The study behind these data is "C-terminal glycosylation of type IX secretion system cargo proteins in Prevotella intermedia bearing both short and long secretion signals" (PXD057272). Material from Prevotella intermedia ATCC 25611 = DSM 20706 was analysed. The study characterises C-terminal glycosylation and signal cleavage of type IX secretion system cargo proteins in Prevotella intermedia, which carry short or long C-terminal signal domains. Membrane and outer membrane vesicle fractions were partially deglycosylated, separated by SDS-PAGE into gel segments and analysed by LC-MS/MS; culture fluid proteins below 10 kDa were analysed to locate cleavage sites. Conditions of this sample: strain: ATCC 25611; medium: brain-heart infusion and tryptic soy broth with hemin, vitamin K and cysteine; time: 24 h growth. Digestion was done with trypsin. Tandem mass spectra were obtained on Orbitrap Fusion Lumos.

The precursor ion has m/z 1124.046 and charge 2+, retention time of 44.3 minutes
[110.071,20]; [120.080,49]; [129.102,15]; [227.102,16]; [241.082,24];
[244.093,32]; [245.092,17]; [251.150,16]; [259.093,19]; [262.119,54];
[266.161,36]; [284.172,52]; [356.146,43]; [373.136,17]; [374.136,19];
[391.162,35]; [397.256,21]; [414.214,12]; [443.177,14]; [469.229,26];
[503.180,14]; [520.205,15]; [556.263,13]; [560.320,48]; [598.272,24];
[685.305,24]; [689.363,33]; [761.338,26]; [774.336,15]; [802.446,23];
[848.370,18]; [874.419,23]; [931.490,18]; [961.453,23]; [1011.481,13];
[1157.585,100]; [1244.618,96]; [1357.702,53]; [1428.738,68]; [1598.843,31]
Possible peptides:
* FNEEEGLALSPEEIEYLHK 0.99
Modifications: none
Formula: C101H151N23O35
Cleavages seen: 14 of 18
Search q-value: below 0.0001
Observed mass: 2246.077 Da
Order taken from the database: F1-N2, G6-L7, P11-E12, H18-K19
Labelled peaks:
284.172,y2
397.256,y3
560.320,y4
689.363,y5
802.446,y6
931.490,y7
1157.585,y9
1244.618,y10
1357.702,y11
1428.738,y12
1598.843,y14
262.119,b2
391.162,b3
520.205,b4
129.102,y1-H2O
266.161,y2-H2O
245.092,b2-NH3
374.136,b3-NH3
503.180,b4-NH3
227.102,internal PE
241.082,internal EE-H2O
244.093,internal NE
251.150,internal LH
259.093,internal EE
356.146,internal PEE
373.136,internal NEE
414.214,internal YLH
443.177,internal SPEE
469.229,internal PEEI
598.272,internal PEEIE
761.338,internal PEEIEY
110.071,imm(H)
120.080,imm(F)